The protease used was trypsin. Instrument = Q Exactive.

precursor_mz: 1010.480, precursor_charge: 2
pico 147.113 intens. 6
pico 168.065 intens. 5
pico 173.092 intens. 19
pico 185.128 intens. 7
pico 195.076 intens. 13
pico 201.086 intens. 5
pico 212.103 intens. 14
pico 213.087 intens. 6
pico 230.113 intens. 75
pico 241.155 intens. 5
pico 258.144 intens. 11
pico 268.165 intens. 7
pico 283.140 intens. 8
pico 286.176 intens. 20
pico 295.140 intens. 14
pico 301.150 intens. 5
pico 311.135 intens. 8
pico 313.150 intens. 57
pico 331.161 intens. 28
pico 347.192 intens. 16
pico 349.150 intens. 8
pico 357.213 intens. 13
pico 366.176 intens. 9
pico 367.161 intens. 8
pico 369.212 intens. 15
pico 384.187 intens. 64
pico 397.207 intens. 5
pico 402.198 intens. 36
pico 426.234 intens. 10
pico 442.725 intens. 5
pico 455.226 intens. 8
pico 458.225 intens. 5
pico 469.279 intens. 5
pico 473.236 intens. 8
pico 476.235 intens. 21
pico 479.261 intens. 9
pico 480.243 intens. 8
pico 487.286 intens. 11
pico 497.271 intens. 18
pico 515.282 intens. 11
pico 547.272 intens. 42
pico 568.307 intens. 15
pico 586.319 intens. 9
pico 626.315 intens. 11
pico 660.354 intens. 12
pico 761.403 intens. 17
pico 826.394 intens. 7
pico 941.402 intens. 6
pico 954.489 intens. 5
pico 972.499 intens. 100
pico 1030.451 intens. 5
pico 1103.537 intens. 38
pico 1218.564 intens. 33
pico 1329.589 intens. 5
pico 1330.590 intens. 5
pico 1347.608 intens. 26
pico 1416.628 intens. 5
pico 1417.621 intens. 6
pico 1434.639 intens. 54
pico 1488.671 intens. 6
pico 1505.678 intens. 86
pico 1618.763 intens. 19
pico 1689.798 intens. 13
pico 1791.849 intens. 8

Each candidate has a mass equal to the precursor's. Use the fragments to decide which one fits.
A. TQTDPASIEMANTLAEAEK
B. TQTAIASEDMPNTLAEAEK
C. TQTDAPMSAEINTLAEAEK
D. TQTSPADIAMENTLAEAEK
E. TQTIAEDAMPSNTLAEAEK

The answer is TQTAIASEDMPNTLAEAEK, option B.

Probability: 0.99
Peak annotations:
y1 147.113
internal TA 173.092
internal AI 185.128
internal AE 201.086
b2-H2O 212.103
b2-NH3 213.087
b2 230.113
y2-H2O 258.144
internal TAI-H2O 268.165
internal QTA-H2O 283.140
internal TAI 286.176
internal QTA 301.150
b3-H2O 313.150
b3 331.161
y3 347.192
internal TAIA 357.213
b4-H2O 384.187
b4 402.198
internal PNTL 426.234
y4-H2O 458.225
y4 476.235
a5 487.286
b5-H2O 497.271
b5 515.282
y5 547.272
b6-H2O 568.307
b6 586.319
internal PNTLAE 626.315
y6 660.354
y7 761.403
y9-H2O 954.489
y9 972.499
b10-H2O 1030.451
y10 1103.537
y11 1218.564
y12-H2O 1329.589
y12-NH3 1330.590
y12 1347.608
y13-H2O 1416.628
y13-NH3 1417.621
y13 1434.639
y14 1505.678
y15 1618.763
y16 1689.798